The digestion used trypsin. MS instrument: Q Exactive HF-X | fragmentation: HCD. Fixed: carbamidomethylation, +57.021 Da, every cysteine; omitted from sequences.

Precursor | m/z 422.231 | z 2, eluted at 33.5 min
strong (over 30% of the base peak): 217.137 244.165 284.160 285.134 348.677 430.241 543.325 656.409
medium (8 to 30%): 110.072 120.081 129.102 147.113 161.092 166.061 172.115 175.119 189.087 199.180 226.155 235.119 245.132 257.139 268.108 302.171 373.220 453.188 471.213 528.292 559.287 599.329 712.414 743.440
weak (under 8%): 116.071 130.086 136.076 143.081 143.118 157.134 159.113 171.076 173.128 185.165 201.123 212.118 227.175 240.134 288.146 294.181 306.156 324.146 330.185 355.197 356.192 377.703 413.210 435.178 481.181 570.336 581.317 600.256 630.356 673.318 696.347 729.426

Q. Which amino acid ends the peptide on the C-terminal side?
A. K, lysine.

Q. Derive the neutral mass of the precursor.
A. 842.447 Da [(m/z − 1.00728) × 2].

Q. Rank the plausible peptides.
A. MIAPHFK (95%)

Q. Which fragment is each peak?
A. [(147.113, "y1"), (294.181, "y2"), (528.292, "y4"), (599.329, "y5"), (712.414, "y6"), (245.132, "b2"), (129.102, "y1-H2O"), (130.086, "y1-NH3"), (217.137, "a2"), (110.072, "imm H"), (120.081, "imm F")]
Likely also present: TSLLGPTR/2 at m/z 422.75, with y1 175.119, b2 189.087, b3 302.171, y3 373.220, y4 430.241, y5 543.325, y6 656.409, y7 743.440